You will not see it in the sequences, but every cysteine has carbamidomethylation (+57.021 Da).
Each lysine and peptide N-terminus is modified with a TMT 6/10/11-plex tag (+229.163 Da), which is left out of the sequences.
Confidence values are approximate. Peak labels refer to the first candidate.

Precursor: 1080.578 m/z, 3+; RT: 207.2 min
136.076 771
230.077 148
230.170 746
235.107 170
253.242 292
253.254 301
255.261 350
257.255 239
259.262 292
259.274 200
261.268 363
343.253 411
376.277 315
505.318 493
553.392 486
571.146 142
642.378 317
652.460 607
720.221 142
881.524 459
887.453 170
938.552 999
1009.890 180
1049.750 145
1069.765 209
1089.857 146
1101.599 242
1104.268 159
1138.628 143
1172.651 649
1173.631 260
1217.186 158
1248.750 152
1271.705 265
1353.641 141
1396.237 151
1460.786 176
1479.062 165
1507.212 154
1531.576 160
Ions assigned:
136.076 immonium Y
230.077 internal ND
230.170 intact tag
235.107 internal YA
343.253 b1+
376.277 y1+
505.318 y2+
553.392 b3+
642.378 y3+
652.460 b4+
881.524 b6+
887.453 y5+
938.552 b7+
1172.651 b9+
1271.705 b10+
Suggested sequence: LPLVNDGYAVQSTAYALLAYMNHEK
Match probability: 99%
Formula: C142[13C]8H233N33[15N]2O42S
Bonds covered: 11 of 24
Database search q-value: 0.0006
Protein match: CD109 antigen (MGAL_10B009140, A0A8B6GYA0)
Residues: 1255-1279
Residues whose order the peaks leave open: P2-L3, N5-D6, Y8-A9, Q11-Y20, M21-N22

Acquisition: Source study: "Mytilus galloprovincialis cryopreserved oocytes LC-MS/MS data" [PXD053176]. Species of origin: Mytilus galloprovincialis. Conditions of this sample: material: oocytes; multiplexed conditions: seawater control, DMSO 1.5 M, ethylene glycol 1.5 M, each cryoprotectant with flash freezing or monitored slow freezing; fraction: 8. Peptides were generated by digestion with trypsin. Measurements were performed with LTQ Orbitrap Elite as the instrument.